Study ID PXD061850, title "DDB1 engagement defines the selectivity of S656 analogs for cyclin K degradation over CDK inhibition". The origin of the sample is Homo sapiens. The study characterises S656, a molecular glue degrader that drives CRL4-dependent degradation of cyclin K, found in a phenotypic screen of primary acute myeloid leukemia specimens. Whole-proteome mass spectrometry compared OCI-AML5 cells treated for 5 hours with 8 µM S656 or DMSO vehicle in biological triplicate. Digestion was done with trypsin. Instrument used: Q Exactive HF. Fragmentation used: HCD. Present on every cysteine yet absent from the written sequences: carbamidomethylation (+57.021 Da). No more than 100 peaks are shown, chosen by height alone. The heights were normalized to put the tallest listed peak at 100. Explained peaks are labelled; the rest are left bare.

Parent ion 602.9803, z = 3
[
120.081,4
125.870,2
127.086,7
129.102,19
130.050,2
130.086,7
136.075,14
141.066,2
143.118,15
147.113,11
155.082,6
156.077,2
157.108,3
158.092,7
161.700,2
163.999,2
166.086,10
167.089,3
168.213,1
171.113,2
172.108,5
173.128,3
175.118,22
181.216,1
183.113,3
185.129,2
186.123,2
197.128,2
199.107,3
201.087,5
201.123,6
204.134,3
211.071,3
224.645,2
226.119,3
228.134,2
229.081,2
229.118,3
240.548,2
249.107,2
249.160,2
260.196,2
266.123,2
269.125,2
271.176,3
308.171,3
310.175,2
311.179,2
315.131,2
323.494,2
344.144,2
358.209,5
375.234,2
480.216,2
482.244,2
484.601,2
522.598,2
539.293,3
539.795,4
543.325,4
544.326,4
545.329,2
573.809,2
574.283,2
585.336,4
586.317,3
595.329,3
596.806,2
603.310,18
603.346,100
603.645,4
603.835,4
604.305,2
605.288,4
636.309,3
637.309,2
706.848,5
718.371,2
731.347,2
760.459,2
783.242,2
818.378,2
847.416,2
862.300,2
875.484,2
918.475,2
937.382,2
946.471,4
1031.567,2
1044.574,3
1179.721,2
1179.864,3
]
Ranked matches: no confident match
Neutral mass: 1805.919 Da